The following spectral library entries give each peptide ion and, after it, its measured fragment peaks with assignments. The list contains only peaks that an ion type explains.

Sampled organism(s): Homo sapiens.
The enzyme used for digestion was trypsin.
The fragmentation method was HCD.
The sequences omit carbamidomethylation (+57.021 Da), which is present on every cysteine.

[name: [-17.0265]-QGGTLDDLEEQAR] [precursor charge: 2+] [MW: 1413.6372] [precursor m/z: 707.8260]
131.082 (157) = int. GT-CO
141.066 (98) = a2
158.094 (52) = y1-NH3
159.077 (73) = int. GT
169.062 (60) = b2
175.120 (273) = y1
187.146 (51) = int. TL-CO
198.088 (49) = a3
201.125 (18) = int. LD-CO
215.141 (21) = int. TL
229.119 (13) = int. LD
229.131 (11) = y2-NH3
243.136 (11) = int. LE
246.157 (259) = y2
299.136 (123) = a4
309.121 (1000) = b4-H2O
327.132 (618) = b4
344.148 (70) = int. LDD
356.206 (44) = y3-H2O
357.191 (56) = y3-NH3
374.216 (314) = y3
387.192 (15) = int. GTLD
412.221 (95) = a5
422.205 (309) = b5-H2O
440.217 (130) = b5
445.193 (12) = int. TLDD
485.249 (98) = y4-H2O
503.260 (564) = y4
537.234 (86) = b6-H2O
555.247 (66) = b6
614.293 (74) = y5-H2O
615.283 (39) = y5-NH3
632.303 (640) = y5
652.260 (72) = b7-H2O
670.273 (64) = b7
745.388 (438) = y6
842.407 (44) = y7-H2O
860.415 (460) = y7
957.434 (92) = y8-H2O
975.443 (722) = y8
1070.522 (16) = y9-H2O
Estimated probability: 99%

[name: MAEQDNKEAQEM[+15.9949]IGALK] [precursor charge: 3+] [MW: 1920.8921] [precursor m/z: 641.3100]
129.103 (368) = y1-H2O
130.087 (119) = y1-NH3
147.114 (286) = y1
175.091 (1000) = a2
203.086 (723) = b2
260.199 (181) = y2
329.148 (61) = int. AEQ
332.130 (264) = b3
388.258 (400) = y4
501.343 (168) = y5
584.379 (100) = y6-CH4SO
637.778 (52) = b11++
674.357 (291) = y12++
699.875 (55) = y13-CH4SO++
713.424 (133) = y7-CH4SO
722.860 (108) = y13-H2O++
723.360 (178) = y13-NH3++
731.871 (250) = y13++
732.373 (267) = y13++ isotope
777.423 (329) = y7
786.893 (148) = y14-H2O++
787.389 (497) = y14-NH3++
828.425 (292) = y15-CH4SO++
851.419 (243) = y15-H2O++
860.420 (559) = y15++
863.936 (213) = y16-CH4SO++
887.426 (162) = y16-NH3++
895.940 (616) = y16++
905.477 (226) = y8
912.523 (130) = y9-CH4SO
976.523 (272) = y9
1017.443 (128) = b9
1041.562 (141) = y10-CH4SO
1105.567 (228) = y10
Estimated probability: 90%

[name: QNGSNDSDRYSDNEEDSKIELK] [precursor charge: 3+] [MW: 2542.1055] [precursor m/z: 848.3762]
101.071 (139) = a1
102.055 (69) = imm. E
129.102 (397) = y1-H2O
130.086 (77) = y1-NH3
136.075 (47) = imm. Y
147.113 (258) = y1
215.113 (37) = a2
225.098 (57) = b2-H2O
226.082 (166) = b2-NH3
242.186 (28) = y2-H2O
243.108 (134) = b2
243.133 (38) = int. IE
259.092 (27) = int. EE
260.196 (282) = y2
283.103 (46) = b3-NH3
359.228 (48) = y6++
370.134 (29) = b4-NH3
371.228 (65) = y3-H2O
389.239 (112) = y3
481.262 (40) = y8++
502.322 (73) = y4
598.219 (35) = b6-H2O
599.205 (38) = b6-NH3
602.805 (81) = y10++
660.317 (34) = y11++
661.257 (44) = b12-H2O++
717.450 (87) = y6
832.475 (73) = y7
842.370 (497) = precursor-H2O+++
842.702 (1000) = precursor-NH3+++
863.417 (70) = y14++
904.829 (32) = b16-H2O++
920.928 (25) = y15++
957.360 (42) = b17++
961.515 (77) = y8
964.447 (68) = y16++
1021.966 (53) = y17++
1078.983 (55) = y18++
1122.492 (37) = y19++
1133.454 (30) = b20-H2O++
1133.955 (82) = b20-NH3++
1142.500 (41) = y20-NH3++
1151.007 (189) = y20++
1190.502 (32) = b21-NH3++
1208.023 (50) = y21++
1319.619 (41) = y11
1322.478 (31) = b12-NH3
Estimated probability: 99%

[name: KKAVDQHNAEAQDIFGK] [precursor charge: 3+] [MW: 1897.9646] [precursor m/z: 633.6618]
110.072 (152) = imm. H
129.102 (1000) = b2++
147.113 (140) = y1
204.134 (411) = y2
257.198 (116) = b2
351.202 (190) = y3
452.742 (101) = b8-NH3++
461.248 (307) = b8++
464.290 (130) = y4
496.772 (106) = b9++
542.329 (182) = b5
561.287 (121) = b10++
579.316 (102) = y5
615.300 (95) = y11++
627.987 (449) = precursor-NH3+++
670.319 (115) = y12-H2O++
670.820 (131) = y12-NH3++
718.348 (395) = b13++
821.882 (391) = y15++
877.422 (185) = y16-NH3++
885.930 (127) = y16++
907.466 (144) = y8
978.484 (292) = y9
1092.518 (136) = y10
Estimated probability: 99%

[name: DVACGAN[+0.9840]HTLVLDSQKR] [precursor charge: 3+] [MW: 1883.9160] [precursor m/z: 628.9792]
101.071 (52) = imm. Q
110.071 (68) = imm. H
133.043 (76) = imm. C(cam)
171.112 (68) = int. VA
175.119 (212) = y1
185.165 (111) = int. LV-CO
187.107 (1000) = a2
197.128 (25) = int. TL-H2O
198.087 (27) = int. SQ-H2O
201.123 (44) = int. LD-CO
204.080 (36) = int. AC-CO
213.159 (44) = int. LV
215.102 (435) = b2
215.139 (52) = int. TL
216.097 (48) = int. SQ
229.118 (28) = int. LD
232.075 (49) = int. AC
268.128 (26) = b3-H2O
286.139 (88) = b3
373.711 (26) = y6++
518.304 (126) = y4
533.935 (42) = y14+++
534.268 (55) = y14+++ isotope
557.613 (57) = y15+++
598.840 (58) = y10++
633.327 (84) = y5
691.873 (24) = y12++
711.378 (48) = y13-H2O++
720.382 (214) = y13++
746.414 (119) = y6
791.393 (38) = y14-H2O++
791.889 (53) = y14-NH3++
800.398 (224) = y14++
826.914 (56) = y15-H2O++
827.403 (54) = y15-NH3++
835.918 (410) = y15++
845.487 (81) = y7
1059.613 (52) = y9
Estimated probability: 99%